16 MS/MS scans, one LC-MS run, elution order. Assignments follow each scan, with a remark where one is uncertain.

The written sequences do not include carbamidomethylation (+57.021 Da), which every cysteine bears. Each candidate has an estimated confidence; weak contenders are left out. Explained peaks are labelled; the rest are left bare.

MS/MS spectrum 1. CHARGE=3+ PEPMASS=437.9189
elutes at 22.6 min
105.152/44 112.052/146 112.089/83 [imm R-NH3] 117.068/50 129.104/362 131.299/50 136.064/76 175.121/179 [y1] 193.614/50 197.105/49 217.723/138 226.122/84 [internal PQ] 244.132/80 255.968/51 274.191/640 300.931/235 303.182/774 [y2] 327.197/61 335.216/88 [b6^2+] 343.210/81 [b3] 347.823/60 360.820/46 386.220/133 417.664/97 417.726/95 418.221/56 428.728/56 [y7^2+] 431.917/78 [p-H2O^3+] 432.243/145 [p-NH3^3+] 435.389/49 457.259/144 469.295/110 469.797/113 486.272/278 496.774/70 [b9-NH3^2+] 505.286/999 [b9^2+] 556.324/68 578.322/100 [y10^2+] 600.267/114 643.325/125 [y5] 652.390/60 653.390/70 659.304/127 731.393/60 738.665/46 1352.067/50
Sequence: RSVIGRPQN(deam)QR (almost certain, 99%)

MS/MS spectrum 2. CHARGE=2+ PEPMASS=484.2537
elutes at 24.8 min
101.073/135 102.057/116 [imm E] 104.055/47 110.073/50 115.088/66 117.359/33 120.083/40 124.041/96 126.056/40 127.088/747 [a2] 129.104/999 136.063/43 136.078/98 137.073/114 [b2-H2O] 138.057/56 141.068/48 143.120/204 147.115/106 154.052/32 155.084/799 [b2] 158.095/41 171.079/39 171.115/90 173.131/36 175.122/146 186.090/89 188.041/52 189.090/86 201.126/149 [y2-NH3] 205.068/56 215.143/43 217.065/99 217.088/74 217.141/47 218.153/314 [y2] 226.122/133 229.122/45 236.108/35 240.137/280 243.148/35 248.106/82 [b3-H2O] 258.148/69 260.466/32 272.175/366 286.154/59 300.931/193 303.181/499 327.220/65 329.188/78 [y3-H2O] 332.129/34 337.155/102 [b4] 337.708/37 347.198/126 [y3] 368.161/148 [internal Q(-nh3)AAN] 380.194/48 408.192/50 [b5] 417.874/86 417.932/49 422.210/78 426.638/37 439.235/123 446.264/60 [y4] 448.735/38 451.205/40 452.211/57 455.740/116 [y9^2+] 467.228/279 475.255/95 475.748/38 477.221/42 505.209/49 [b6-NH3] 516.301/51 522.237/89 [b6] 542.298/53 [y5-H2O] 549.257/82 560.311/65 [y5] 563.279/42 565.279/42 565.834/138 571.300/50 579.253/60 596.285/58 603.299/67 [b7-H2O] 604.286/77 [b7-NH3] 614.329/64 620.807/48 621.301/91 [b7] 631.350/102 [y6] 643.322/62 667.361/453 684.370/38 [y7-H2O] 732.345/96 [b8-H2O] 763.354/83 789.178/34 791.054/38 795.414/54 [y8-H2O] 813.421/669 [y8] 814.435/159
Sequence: GPQ(-nh3)AANVEKA (more likely than not, 75%)

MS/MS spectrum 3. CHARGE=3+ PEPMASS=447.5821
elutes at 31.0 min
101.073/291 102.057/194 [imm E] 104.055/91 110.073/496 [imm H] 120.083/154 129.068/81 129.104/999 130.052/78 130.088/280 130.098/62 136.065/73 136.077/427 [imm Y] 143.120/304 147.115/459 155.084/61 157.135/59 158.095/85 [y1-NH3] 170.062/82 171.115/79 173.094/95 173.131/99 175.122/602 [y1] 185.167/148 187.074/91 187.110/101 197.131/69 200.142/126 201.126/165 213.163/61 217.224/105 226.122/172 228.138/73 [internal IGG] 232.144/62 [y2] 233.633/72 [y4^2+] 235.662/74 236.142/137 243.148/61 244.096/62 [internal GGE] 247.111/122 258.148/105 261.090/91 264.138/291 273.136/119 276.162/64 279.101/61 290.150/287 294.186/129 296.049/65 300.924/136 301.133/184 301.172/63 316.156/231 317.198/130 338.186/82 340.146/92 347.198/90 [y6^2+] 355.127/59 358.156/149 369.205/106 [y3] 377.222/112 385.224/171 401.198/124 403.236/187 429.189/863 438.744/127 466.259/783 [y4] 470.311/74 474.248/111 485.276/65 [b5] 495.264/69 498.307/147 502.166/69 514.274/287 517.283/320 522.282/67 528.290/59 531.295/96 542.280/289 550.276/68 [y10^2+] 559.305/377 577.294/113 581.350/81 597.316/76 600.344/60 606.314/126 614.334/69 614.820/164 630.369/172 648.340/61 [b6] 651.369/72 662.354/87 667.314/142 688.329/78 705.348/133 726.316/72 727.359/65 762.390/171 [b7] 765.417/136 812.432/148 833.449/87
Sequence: KIGGEYNIPHGR (almost certain, 99%)

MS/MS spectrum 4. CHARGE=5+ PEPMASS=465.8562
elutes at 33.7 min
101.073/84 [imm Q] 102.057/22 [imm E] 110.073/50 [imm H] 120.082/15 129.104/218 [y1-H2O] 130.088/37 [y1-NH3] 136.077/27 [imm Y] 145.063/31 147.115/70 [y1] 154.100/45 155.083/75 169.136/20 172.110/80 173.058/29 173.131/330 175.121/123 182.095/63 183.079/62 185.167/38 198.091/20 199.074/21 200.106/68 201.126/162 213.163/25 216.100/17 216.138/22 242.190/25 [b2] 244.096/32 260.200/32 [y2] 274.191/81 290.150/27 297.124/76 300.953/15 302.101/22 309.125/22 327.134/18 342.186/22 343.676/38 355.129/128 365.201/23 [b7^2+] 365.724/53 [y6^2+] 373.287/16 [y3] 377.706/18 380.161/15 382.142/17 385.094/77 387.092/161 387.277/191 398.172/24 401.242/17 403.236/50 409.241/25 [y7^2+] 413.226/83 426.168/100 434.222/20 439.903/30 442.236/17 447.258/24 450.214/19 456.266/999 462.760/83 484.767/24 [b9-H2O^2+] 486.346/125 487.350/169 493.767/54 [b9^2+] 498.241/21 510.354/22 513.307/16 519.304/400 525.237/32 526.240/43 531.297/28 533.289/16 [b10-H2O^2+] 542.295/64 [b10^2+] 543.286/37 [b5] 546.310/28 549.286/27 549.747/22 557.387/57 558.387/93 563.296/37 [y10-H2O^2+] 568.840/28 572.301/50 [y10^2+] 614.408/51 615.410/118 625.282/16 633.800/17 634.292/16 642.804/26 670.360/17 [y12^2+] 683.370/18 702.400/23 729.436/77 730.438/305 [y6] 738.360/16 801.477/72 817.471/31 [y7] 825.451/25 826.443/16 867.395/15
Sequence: LKDGEVSKEPVQ(-nh3)SQSGYHIIK (less likely, 20%); or LKDGEVSKEPVQSQ(-nh3)SGYHIIK (less likely, 20%)
Positional isomers that this scan does not fully resolve.

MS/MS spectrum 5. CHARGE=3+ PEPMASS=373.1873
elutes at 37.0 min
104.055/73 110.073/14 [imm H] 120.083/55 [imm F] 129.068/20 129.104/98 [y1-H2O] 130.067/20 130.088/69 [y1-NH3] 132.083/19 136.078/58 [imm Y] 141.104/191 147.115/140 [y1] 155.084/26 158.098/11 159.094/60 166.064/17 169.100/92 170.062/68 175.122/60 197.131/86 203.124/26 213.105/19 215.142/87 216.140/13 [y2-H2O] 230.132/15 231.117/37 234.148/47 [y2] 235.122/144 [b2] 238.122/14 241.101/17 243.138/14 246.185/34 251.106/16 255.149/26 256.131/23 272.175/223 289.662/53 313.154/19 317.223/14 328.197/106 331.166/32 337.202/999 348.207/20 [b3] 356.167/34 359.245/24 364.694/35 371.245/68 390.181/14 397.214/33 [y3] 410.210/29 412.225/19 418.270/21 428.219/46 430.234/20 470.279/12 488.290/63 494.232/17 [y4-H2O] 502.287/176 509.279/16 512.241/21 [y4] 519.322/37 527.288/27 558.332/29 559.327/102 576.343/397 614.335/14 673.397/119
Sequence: PHIQ(-nh3)FDYSK (about even, 40%)

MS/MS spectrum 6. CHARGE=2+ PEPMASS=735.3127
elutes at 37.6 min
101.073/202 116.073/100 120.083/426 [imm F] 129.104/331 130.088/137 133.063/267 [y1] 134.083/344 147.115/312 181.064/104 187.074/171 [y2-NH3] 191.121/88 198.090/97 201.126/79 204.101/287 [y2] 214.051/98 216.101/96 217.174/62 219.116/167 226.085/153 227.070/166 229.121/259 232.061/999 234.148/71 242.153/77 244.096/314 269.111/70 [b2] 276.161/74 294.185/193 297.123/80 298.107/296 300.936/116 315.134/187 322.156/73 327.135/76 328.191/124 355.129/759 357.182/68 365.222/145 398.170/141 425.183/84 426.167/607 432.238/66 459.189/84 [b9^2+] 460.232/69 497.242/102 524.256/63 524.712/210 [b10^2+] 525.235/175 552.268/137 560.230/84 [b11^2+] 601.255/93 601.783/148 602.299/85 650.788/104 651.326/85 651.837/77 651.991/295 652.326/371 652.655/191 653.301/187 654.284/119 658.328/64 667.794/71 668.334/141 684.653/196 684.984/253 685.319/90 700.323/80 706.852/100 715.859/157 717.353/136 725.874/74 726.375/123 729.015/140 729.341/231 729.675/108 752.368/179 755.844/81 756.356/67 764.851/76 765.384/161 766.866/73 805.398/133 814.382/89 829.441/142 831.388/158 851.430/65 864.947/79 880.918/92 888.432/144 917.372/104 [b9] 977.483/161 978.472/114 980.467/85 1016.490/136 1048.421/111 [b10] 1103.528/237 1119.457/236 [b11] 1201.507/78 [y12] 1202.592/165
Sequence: MHNASTM(ox)AGMAFAN (more likely than not, 70%)

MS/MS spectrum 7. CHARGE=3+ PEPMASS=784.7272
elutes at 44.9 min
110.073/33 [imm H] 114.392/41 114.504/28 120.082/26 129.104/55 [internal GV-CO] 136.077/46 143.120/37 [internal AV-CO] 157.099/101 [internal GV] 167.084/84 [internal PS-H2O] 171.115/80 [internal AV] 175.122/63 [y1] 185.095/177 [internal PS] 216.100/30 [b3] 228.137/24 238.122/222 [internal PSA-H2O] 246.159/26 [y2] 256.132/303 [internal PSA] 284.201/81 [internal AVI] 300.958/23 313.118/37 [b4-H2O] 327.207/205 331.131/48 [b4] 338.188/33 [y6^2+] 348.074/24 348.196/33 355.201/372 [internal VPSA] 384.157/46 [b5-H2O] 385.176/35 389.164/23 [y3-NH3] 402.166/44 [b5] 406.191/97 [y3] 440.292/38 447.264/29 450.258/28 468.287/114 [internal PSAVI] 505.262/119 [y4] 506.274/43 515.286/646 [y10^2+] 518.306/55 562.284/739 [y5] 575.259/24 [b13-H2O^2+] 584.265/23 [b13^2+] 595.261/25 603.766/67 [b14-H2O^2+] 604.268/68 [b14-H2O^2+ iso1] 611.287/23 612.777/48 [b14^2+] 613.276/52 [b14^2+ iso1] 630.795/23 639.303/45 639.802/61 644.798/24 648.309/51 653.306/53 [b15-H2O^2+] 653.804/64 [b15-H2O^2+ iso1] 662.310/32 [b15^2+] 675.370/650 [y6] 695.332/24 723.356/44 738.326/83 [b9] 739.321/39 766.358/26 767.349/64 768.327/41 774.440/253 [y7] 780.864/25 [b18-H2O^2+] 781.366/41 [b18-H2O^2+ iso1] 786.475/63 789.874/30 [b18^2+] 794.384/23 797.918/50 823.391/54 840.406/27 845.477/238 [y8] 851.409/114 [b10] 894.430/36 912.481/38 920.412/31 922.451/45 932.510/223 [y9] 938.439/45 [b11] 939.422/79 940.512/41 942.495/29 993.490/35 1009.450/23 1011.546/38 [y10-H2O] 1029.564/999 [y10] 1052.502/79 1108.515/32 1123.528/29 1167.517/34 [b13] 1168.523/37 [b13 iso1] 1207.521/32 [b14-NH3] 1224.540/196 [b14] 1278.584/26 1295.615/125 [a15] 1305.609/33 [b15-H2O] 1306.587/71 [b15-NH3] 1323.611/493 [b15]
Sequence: GGTDAGAAHISNN(deam)GVPSAVIGVCAR (highly likely, 90%); or GGTDAGAAHISN(deam)NGVPSAVIGVCAR (less likely, 5%)
Positional isomers that this scan does not fully resolve.

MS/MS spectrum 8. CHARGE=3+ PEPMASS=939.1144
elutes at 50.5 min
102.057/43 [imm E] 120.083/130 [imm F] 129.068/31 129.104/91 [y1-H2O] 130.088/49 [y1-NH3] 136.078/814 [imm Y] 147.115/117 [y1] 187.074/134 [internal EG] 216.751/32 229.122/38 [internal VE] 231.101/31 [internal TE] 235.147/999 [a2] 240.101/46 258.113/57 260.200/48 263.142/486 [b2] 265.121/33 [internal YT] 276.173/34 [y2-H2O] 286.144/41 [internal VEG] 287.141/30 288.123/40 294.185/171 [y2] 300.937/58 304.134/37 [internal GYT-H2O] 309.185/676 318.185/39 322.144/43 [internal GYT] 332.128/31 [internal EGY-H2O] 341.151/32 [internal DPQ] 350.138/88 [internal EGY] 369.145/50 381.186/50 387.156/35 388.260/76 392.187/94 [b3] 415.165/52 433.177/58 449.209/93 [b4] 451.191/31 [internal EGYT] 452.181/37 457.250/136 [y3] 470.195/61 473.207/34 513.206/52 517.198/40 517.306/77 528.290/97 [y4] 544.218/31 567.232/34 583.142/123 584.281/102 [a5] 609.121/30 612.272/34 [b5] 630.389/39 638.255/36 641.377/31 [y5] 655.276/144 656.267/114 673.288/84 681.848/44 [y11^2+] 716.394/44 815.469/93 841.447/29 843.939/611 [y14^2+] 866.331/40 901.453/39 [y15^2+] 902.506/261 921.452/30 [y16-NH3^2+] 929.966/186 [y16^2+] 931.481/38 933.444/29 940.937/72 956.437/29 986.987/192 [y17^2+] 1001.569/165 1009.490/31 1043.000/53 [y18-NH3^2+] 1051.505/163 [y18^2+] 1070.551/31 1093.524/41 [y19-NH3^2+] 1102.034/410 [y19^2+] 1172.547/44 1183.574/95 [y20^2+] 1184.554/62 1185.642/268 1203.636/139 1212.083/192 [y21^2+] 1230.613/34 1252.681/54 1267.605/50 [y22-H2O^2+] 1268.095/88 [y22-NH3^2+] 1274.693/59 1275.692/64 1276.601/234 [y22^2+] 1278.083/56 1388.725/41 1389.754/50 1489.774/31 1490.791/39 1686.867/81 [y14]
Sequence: YVEGYTENGDPQVYSRDEALAYFK isolated at M+1 (almost certain, 99%)

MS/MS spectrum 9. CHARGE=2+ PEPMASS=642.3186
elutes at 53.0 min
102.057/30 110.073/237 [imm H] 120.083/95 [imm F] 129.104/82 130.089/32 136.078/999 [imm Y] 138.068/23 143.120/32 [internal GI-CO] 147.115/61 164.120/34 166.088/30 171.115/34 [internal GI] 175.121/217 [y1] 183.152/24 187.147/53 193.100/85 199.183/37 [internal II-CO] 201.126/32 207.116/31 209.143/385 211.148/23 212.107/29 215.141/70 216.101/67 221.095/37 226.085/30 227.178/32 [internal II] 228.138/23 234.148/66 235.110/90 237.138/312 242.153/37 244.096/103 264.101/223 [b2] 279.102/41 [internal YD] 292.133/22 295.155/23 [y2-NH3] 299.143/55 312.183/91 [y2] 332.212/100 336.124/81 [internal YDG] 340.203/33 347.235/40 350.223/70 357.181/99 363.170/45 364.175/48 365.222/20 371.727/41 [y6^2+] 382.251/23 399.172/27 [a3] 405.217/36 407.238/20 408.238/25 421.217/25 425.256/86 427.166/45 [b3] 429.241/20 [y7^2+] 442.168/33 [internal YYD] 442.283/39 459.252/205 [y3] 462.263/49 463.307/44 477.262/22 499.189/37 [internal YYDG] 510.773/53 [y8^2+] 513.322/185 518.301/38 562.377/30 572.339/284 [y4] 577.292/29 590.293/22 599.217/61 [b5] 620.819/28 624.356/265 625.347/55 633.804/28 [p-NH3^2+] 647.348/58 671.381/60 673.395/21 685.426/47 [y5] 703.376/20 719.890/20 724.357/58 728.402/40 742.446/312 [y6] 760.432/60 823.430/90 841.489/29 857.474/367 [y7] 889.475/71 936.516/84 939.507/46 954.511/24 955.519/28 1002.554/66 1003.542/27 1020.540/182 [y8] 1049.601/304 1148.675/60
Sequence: (carb)-GYYDGIIFHR (more likely than not, 75%); or (carb)-GYYDGLLFHR (less likely, 5%); or (carb)-GYYDGLIFHR (less likely, 5%)
The I/L forms fit the peaks equally well.

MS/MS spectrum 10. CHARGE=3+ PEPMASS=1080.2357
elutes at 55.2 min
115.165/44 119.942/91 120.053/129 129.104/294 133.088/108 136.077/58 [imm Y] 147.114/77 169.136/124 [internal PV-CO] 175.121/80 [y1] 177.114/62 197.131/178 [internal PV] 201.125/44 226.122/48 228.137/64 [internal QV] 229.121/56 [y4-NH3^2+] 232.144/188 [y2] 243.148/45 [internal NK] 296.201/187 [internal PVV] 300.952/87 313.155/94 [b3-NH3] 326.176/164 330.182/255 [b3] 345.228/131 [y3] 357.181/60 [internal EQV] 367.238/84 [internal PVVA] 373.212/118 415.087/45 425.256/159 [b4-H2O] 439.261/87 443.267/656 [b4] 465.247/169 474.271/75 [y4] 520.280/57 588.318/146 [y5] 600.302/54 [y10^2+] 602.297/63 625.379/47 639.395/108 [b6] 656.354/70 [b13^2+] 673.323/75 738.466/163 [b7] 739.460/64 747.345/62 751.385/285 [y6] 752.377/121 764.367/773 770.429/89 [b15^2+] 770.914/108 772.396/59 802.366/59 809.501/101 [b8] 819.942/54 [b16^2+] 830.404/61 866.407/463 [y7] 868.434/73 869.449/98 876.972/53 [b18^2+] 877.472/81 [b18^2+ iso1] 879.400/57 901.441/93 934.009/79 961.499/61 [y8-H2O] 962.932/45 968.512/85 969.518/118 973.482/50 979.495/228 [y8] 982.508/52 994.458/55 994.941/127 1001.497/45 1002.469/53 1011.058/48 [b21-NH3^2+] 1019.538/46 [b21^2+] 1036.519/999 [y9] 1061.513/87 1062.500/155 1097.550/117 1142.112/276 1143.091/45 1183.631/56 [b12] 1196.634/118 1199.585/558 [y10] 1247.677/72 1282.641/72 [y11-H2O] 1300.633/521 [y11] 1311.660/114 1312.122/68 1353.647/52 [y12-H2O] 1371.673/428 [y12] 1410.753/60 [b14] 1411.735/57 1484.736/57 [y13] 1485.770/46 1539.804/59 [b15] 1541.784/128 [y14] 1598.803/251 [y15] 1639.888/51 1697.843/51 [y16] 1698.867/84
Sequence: SNKIPVVAGSTEQVEVGGLATYGIDYNELGR isolated at M+2 (almost certain, 98%)

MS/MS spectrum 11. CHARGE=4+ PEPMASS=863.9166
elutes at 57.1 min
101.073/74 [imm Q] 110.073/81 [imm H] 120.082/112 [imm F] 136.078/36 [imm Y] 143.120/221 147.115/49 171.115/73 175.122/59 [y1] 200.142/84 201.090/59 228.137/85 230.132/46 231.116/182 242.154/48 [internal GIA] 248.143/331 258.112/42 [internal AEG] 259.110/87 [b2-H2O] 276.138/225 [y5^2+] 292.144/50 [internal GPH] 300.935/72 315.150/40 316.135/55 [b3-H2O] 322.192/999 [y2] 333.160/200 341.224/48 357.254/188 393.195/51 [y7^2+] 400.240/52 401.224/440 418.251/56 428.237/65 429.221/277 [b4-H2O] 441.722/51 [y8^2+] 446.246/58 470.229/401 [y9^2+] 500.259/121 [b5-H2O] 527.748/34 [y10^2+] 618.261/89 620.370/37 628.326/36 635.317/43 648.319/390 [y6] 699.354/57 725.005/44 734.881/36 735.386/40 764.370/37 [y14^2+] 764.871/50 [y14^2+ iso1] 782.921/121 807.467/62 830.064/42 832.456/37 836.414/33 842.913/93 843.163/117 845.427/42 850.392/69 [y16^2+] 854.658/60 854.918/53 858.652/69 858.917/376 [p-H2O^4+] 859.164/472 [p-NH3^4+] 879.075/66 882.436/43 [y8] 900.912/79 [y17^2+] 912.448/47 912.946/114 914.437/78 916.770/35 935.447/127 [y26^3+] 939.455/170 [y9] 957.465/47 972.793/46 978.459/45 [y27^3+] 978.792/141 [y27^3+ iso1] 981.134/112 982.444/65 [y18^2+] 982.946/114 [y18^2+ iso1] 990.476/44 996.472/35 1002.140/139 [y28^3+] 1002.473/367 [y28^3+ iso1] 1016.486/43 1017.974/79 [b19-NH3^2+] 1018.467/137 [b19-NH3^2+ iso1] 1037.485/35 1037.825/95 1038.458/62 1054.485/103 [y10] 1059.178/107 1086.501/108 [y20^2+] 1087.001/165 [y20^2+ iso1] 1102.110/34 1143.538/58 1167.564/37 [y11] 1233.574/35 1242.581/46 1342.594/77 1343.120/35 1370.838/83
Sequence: EFGIAEGLM(ox)TTIHAYTGDQMTLDGPHPGGDFR isolated at M+2 (highly likely, 90%)

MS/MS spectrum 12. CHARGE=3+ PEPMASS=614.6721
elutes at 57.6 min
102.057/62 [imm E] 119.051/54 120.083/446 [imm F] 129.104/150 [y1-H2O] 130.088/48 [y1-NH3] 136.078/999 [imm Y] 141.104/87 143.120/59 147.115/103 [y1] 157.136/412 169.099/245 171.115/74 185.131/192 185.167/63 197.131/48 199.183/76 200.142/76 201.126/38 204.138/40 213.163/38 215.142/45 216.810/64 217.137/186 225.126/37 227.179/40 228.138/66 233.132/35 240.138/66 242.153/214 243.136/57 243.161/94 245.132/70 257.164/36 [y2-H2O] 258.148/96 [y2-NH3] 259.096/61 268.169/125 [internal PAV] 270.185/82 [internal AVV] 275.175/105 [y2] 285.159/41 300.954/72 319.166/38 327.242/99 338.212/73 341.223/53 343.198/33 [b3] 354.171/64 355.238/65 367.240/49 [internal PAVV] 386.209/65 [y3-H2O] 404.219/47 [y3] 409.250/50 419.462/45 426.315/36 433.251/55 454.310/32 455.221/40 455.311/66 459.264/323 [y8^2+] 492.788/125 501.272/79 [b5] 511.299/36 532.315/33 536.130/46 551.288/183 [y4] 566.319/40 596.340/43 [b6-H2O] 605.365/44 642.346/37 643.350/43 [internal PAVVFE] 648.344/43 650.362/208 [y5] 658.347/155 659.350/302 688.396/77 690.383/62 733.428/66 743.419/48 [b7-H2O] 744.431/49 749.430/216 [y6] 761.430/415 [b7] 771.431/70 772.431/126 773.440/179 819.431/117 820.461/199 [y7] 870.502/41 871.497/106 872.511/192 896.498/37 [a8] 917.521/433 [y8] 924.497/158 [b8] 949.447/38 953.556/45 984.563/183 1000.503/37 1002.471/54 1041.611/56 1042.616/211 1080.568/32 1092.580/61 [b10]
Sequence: KDVSAIFYPAVVFEQK isolated at M+1 (almost certain, 98%)

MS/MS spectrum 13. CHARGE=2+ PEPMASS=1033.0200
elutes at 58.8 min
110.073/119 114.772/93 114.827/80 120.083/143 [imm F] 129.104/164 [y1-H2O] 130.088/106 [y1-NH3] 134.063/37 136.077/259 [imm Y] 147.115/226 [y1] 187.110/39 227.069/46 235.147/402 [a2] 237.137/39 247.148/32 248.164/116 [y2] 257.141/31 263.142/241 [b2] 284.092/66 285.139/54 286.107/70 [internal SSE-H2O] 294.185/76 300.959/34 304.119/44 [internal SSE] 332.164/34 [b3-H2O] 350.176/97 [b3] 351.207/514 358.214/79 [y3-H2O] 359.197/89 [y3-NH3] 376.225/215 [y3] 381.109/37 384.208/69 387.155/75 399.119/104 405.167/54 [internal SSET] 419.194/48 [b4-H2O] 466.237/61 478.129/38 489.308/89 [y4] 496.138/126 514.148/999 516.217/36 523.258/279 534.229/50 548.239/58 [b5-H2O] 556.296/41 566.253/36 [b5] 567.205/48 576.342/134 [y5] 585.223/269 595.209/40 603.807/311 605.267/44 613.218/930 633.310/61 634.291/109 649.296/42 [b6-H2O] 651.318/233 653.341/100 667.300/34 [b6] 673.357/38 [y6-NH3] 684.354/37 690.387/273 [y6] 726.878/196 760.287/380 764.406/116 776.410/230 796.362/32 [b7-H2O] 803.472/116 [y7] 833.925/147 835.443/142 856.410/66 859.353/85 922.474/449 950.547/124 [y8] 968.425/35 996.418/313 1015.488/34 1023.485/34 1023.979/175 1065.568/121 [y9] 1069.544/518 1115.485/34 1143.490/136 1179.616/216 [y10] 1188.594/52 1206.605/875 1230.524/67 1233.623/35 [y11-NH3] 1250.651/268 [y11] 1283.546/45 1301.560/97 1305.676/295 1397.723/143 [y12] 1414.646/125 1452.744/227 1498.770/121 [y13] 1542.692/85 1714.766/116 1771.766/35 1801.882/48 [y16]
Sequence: YVSSETFANDFINSIQTK isolated at M+1 (almost certain, 99%)

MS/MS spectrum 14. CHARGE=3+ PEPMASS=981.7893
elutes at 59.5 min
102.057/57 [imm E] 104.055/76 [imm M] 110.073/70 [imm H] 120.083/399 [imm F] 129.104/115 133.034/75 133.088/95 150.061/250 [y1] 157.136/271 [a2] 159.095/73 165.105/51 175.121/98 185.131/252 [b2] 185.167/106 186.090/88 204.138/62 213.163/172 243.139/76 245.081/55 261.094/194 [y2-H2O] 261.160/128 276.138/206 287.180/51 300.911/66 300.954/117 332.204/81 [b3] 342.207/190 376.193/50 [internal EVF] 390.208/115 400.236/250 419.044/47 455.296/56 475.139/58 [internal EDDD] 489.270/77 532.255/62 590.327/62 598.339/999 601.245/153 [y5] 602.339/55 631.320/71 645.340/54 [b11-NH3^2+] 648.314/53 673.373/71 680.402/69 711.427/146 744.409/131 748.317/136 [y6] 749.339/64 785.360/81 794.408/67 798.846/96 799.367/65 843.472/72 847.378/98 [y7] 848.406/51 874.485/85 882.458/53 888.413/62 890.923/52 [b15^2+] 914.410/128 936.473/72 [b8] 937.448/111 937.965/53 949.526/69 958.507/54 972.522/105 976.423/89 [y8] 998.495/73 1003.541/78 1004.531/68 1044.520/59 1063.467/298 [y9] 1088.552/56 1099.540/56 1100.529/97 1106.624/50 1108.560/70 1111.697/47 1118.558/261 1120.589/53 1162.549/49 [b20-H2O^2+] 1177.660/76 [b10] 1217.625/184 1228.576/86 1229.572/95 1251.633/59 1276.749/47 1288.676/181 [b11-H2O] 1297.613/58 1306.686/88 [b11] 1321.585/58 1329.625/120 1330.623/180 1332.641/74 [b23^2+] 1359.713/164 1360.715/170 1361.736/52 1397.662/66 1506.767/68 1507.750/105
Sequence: ALFQTM(ox)LDKLEEDDDVSEVFHNAEM isolated at M+1 (highly likely, 90%)

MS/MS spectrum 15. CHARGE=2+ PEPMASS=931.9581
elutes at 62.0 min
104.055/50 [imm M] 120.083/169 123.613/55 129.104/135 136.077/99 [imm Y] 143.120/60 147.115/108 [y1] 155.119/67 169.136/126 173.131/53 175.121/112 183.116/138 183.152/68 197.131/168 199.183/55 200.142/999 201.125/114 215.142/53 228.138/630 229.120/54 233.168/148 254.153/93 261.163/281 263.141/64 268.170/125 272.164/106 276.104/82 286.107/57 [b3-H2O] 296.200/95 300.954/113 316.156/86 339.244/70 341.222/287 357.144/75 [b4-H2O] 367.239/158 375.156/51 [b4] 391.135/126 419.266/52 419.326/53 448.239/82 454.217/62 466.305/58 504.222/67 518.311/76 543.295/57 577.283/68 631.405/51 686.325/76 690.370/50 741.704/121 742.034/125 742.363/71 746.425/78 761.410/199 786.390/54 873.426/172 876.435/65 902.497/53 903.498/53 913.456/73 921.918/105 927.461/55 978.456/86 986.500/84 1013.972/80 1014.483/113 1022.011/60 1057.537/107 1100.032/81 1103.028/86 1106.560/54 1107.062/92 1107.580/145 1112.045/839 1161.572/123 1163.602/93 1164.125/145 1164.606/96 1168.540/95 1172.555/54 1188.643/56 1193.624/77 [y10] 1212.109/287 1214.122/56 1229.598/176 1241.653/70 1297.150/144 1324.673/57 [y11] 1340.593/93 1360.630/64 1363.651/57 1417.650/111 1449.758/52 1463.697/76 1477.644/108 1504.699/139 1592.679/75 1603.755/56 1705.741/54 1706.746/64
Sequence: DSTAYMMTDMLKDVIK isolated at M+1 (about even, 60%)

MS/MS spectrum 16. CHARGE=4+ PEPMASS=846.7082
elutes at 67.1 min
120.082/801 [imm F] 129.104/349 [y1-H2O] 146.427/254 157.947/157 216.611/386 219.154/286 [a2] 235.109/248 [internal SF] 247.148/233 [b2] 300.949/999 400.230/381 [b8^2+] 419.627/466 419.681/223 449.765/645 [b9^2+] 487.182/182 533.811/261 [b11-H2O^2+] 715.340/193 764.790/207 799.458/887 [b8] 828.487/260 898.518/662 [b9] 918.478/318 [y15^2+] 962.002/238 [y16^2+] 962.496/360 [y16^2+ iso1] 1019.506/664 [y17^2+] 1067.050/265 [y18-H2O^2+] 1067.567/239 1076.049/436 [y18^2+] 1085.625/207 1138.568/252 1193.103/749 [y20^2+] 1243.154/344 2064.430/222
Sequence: VFAKPANAVVSFIDSIDDLKNTYEENQLLK isolated at M+2 (highly likely, 90%)

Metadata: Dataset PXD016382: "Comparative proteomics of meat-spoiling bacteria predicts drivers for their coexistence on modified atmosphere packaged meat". The sample: material: bacterial cells; medium: meat simulation medium; time: exponential growth phase. Enzyme: trypsin. These are HCD spectra acquired on Q Exactive HF-X.